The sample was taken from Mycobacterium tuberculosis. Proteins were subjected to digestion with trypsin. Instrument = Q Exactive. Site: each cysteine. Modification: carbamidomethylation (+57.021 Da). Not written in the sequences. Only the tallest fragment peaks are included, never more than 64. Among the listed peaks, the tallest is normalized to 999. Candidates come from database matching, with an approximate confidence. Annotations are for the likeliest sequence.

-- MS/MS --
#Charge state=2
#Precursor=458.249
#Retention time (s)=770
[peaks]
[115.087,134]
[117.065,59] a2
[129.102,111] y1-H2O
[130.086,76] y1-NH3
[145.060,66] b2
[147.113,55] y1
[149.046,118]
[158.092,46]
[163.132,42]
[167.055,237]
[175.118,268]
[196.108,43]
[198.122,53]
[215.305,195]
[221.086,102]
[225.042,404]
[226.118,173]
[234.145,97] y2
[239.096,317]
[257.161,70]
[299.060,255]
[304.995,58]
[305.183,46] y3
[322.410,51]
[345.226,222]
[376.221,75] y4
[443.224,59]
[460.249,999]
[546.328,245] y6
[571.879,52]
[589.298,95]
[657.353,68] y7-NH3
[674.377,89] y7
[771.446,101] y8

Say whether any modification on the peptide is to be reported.
No.

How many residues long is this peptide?
10 residues long.

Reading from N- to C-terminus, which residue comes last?
K, that is, lysine.

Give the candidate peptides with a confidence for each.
{"GSPQGLAASK": "99%"}

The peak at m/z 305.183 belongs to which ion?
The ion y3 accounts for m/z 305.183: the last 3 residues (ASK), charge 1+.

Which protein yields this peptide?
Enoyl-CoA hydratase (echA, A0A045KCB6), residues 204 to 213; it is shared, with other genes numbering 2.

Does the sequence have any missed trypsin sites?
Zero.